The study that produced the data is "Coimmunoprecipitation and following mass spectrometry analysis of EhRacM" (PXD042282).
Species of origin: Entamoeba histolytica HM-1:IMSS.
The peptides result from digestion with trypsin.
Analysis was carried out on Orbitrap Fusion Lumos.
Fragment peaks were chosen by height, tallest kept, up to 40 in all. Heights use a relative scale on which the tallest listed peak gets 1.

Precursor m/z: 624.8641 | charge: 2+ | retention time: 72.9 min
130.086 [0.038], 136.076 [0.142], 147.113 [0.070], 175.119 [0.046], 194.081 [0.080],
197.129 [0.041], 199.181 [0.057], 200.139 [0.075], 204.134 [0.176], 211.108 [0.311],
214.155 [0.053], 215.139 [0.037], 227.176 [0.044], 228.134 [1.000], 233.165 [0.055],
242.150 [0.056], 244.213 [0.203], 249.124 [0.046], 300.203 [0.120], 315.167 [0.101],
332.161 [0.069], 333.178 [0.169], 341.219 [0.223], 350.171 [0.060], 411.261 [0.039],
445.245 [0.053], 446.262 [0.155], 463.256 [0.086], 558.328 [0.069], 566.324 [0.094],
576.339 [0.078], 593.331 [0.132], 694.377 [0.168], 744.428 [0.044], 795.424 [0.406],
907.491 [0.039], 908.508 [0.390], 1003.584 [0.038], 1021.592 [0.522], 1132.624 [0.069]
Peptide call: VQLLTTFIEGK
Estimated probability: 0.99
Runners-up: none
Modifications: none | Precursor mass error: +0.9 ppm | Backbone bonds with an ion: 9 of 10 | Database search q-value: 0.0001 | From protein: small monomeric GTPase (EHI_126310, C4LW15) | Protein's organism: Entamoeba histolytica | Observed mass: 1247.714 Da | Residues whose order the peaks leave open: V1-Q2
Ions assigned: 228.134 is b2, 1021.592 is y9, 795.424 is y7, 908.508 is y8, 211.108 is b2-17, 341.219 is b3, 204.134 is y2, 333.178 is y3, 694.377 is y6, 446.262 is y4, 593.331 is y5, 315.167 is y3-18, 566.324 is y10-18(2+), 463.256 is internal LTTF, 200.139 is a2, 147.113 is y1, 1132.624 is y10-17, 332.161 is internal TTF-18, 350.171 is internal TTF, 199.181 is internal LL-28, 242.150 is internal QL, 214.155 is internal QL-28, 249.124 is internal TF, 227.176 is internal LL, 197.129 is internal LT-18, 130.086 is y1-17, 1003.584 is y9-18, 215.139 is internal LT